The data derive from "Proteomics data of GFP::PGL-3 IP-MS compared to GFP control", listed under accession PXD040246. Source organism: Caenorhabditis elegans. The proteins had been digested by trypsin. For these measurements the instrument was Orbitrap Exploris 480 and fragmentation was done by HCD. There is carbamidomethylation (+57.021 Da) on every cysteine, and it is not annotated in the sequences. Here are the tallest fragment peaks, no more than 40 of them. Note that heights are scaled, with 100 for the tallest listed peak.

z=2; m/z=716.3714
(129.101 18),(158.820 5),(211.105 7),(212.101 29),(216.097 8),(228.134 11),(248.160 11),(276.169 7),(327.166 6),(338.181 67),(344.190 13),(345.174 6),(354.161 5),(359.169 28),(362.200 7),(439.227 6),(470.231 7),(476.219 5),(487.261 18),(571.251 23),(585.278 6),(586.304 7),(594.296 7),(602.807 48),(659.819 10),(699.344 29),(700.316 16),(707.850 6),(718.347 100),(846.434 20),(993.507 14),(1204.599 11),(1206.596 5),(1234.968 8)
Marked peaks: 338.18 y2; 718.35 y6; 846.43 y7; 993.51 y8; 1204.60 y10; 602.81 y10²⁺; 659.82 y11²⁺; 228.13 b2; 439.23 b4; 586.30 b5; 594.30 y10-NH3²⁺; 211.11 b2-NH3; 707.85 parent-NH3²⁺; 212.10 internal NP; 276.17 internal FK; 359.17 internal PNF; 487.26 internal PNFK
Peptide: INPNFKPPADYR (0.99)
Elemental formula: C66H98N18O18
Monoisotopic mass: 1430.7306 Da
Share of listed intensity explained: 69%
Protein's organism: Caenorhabditis elegans
Measured neutral mass: 1430.728 Da